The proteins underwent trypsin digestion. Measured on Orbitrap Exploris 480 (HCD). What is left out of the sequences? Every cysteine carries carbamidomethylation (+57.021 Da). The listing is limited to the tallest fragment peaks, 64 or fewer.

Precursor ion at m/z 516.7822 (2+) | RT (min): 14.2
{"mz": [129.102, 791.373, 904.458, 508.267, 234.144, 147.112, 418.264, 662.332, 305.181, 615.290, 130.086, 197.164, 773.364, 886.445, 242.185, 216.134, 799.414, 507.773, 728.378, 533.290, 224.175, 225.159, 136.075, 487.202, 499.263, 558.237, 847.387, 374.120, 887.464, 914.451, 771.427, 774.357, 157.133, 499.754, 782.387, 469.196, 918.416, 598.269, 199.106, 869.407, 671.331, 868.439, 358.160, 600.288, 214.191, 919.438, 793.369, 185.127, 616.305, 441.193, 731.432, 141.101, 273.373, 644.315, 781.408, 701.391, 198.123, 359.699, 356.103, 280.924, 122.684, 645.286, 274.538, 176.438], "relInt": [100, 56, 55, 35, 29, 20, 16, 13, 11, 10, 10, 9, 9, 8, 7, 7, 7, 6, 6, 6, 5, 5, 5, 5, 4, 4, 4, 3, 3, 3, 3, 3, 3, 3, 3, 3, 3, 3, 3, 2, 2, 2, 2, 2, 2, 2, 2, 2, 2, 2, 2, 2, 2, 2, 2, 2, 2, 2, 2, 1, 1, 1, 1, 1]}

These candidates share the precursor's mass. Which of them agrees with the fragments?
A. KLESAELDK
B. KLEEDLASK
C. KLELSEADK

The answer is B.

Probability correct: 0.99
Ions assigned: y1-H2O at 129.102; y1-NH3 at 130.086; y1 at 147.112; int LA-CO at 157.133; int LA at 185.127; a2 at 214.191; y2-H2O at 216.134; b2-H2O at 224.175; b2-NH3 at 225.159; y2 at 234.144; b2 at 242.185; y3 at 305.181; int EDL at 358.160; int EED at 374.120; y4 at 418.264; int LEED at 487.202; parent-H2O^2 at 507.773; parent-NH3^2 at 508.267; y5 at 533.290; b5-NH3 at 598.269; b5 at 615.290; y6-H2O at 644.315; y6 at 662.332; b6 at 728.378; y7-H2O at 773.364; b7-H2O at 781.408; b7-NH3 at 782.387; y7 at 791.373; b7 at 799.414; b8-H2O at 868.439; b8 at 886.445; y8 at 904.458